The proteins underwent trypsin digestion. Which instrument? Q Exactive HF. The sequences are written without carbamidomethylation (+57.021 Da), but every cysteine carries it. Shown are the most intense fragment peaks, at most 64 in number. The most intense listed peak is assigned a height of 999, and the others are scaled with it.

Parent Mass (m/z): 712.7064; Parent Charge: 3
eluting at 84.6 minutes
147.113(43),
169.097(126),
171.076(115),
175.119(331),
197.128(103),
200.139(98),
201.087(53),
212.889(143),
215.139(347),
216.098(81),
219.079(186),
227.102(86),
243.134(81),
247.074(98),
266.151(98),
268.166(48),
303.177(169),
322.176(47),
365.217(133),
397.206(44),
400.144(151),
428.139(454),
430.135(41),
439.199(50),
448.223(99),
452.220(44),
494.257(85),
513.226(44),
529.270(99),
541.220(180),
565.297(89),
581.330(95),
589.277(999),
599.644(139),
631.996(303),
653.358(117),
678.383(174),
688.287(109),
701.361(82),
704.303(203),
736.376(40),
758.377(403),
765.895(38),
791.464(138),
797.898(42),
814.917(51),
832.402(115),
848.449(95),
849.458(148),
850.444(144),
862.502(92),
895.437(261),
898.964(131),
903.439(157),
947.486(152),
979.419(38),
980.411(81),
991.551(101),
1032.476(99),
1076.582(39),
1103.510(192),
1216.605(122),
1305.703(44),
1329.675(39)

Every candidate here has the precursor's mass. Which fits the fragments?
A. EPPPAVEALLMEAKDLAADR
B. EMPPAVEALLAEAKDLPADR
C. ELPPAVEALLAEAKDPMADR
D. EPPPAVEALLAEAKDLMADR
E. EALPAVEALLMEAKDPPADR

C
Per candidate, the matched b and y ions number 2 for A, 1 for B, 16 for C, 2 for D and 3 for E.

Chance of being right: 99%
Explained peaks: 175.12 -> y1, 589.28 -> y5, 704.30 -> y6, 832.40 -> y7, 903.44 -> y8, 452.22 -> y8^2, 1032.48 -> y9, 1103.51 -> y10, 1216.61 -> y11, 1329.68 -> y12, 814.92 -> y15^2, 850.44 -> y16^2, 898.96 -> y17^2, 599.64 -> y17^3, 947.49 -> y18^2, 632.00 -> y18^3, 243.13 -> b2, 736.38 -> b7, 322.18 -> b3-H2O, 765.90 -> b15-NH3^2, 215.14 -> a2, 266.15 -> internal-PPA, 268.17 -> internal-PAV, 365.22 -> internal-PPAV, 397.21 -> internal-PAVE, 494.26 -> internal-PPAVE, 565.30 -> internal-PPAVEA, 581.33 -> internal-PAVEAL